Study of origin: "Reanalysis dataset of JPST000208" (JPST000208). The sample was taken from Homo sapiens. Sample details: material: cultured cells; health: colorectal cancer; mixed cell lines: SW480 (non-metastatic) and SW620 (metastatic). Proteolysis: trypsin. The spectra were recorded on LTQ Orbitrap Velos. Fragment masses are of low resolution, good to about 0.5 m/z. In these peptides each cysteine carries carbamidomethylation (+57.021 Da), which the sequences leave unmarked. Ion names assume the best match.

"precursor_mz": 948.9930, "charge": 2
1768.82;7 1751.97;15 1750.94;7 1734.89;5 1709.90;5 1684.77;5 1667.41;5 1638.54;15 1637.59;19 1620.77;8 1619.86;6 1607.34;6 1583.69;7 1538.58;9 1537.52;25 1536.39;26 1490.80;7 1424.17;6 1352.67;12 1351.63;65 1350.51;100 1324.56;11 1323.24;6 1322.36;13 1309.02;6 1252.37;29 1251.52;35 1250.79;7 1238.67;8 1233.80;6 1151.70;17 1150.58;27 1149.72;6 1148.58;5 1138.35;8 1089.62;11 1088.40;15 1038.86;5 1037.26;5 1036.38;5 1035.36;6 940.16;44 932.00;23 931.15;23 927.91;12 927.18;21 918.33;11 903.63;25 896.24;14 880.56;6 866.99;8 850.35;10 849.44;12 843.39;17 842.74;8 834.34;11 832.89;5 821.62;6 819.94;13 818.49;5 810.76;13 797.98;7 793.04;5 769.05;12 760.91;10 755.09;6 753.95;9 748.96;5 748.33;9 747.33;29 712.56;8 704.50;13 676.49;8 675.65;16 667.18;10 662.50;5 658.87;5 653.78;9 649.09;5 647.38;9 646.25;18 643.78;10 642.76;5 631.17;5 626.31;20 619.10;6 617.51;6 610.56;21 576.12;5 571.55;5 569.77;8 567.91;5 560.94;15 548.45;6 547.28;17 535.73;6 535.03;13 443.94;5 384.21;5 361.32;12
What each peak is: {"361.32": "y3+", "547.28": "y4+", "548.45": "y4+ isotope", "626.31": "b11++", "646.25": "y5+", "647.38": "y5+ isotope", "747.33": "b7+", "748.33": "b7+ isotope", "769.05": "b13++", "842.74": "y14++", "880.56": "y7+", "940.16": "prec-H2O++", "1088.40": "b10+", "1150.58": "y9+", "1151.70": "y9+ isotope", "1251.52": "b11+", "1252.37": "b11+ isotope", "1350.51": "b12+", "1351.63": "b12+ isotope", "1583.69": "y13+", "1619.86": "b14-H2O+", "1620.77": "b14-NH3+", "1637.59": "b14+", "1638.54": "b14+ isotope", "1684.77": "y14+", "1750.94": "b15+"}
Match: IVTCGTDRNAYVWTLK
Match confidence: 99%
PTMs: only the fixed ones | Chemical formula: C84H133N23O25S | Monoisotopic mass: 1895.9564 Da | Precursor error: +7.9 ppm | Intensity explained: 44% | Cleavages seen: 10 of 15 | Protein's organism: Homo sapiens | Measured neutral mass: 1895.971 Da